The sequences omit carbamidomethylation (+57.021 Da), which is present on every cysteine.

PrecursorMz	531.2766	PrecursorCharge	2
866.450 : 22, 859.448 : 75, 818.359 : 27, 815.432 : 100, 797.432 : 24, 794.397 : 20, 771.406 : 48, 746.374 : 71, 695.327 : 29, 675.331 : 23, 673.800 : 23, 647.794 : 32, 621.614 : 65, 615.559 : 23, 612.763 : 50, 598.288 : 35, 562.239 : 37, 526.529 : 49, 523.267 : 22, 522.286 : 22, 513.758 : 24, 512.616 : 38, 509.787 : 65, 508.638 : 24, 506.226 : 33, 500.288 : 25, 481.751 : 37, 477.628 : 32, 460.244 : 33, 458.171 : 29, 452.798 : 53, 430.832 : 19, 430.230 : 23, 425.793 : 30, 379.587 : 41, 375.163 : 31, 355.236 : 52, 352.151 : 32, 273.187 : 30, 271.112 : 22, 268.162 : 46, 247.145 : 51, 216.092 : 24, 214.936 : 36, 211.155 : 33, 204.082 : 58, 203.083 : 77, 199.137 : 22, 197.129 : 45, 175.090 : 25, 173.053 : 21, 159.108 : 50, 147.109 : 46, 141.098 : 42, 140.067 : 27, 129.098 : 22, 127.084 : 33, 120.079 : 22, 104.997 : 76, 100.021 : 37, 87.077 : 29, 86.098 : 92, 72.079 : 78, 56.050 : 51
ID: AMIALGGGDEK
Confidence: 90%
Alternatives: none
Calculated mass: 1060.5223 Da
Explained intensity: 18%
Cleavages seen: 4 of 10
Residues whose order the peaks leave open: A1-M2, G6-K11
Peaks accounted for: 86.098 [imm L/I], 175.090 [a_2], 203.083 [b_2], 430.230 [y_9 2+], 500.288 [b_5], 562.239 [y_6], 675.331 [y_7], 746.374 [y_8], 859.448 [y_9]

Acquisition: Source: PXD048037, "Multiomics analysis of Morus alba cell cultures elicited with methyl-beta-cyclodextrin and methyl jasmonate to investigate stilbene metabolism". The biological material was derived from Morus alba. Experimental condition: material: suspension culture cells; extract: total protein, phenol extraction, tryptic digest. The peptides come from proteins digested with trypsin. Fragmentation: CID; instrument: 6550 iFunnel Q-TOF LC/MS.